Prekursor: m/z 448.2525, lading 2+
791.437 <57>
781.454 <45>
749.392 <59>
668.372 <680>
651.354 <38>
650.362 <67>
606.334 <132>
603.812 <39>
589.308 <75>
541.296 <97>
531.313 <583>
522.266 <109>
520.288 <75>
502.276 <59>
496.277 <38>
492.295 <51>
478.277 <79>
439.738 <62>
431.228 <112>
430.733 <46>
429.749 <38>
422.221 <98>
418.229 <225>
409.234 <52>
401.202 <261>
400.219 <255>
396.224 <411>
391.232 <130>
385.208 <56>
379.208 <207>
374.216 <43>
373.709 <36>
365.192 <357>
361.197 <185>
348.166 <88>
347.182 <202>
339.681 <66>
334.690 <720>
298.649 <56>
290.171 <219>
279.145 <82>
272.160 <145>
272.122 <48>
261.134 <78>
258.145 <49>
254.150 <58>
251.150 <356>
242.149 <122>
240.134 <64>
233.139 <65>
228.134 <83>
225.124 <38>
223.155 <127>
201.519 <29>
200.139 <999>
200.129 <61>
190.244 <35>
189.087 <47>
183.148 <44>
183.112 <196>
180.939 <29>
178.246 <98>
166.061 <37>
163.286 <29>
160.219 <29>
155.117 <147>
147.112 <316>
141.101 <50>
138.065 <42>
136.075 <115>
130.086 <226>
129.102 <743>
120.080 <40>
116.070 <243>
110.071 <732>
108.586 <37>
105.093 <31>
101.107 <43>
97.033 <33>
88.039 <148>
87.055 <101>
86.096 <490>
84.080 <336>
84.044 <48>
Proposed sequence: NLHLQE[Methyl]K (good)
Mods: methylation on E6
Chemical formula: C39H66N12O12
Calculated mass: 894.4923 Da
Error: -2.1 ppm
Backbone bonds with an ion: 6 of 6
Measured neutral mass: 894.490 Da
Assignments:
200.139 → a(2)
129.102 → y(1)-H2O
110.071 → H immonium
334.690 → y(5)^2
668.372 → y(5)
531.313 → y(4)
86.096 → L/I immonium
365.192 → b(3)
251.150 → int. LH
84.080 → K-NH3 immonium
147.112 → y(1)
401.202 → y(3)-NH3
400.219 → y(3)-H2O
130.086 → y(1)-NH3
418.229 → y(3)
290.171 → y(2)
379.208 → int. HLQ
347.182 → b(3)-H2O
272.160 → y(2)-H2O
606.334 → b(5)
391.232 → y(6)^2
223.155 → int. LH-CO
242.149 → int. LQ
522.266 → int. HLQE[Methyl]
87.055 → a(1)
348.166 → b(3)-NH3
228.134 → b(2)
478.277 → b(4)
589.308 → b(5)-NH3
650.362 → y(5)-H2O
439.738 → parent-NH3^2
749.392 → b(6)
385.208 → int. LQE[Methyl]
492.295 → int. LHLQ
272.122 → int. QE[Methyl]
84.044 → Q-NH3 immonium
781.454 → y(6)
101.107 → K immonium

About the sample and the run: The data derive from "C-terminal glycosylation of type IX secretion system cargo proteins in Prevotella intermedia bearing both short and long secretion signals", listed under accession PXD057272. Material from Prevotella intermedia ATCC 25611 = DSM 20706 was analysed. Experimental condition: strain: ATCC 25611; medium: brain-heart infusion and tryptic soy broth with hemin, vitamin K and cysteine; time: 24 h growth. The proteins underwent trypsin digestion. How were the spectra acquired? On Orbitrap Fusion Lumos, using HCD.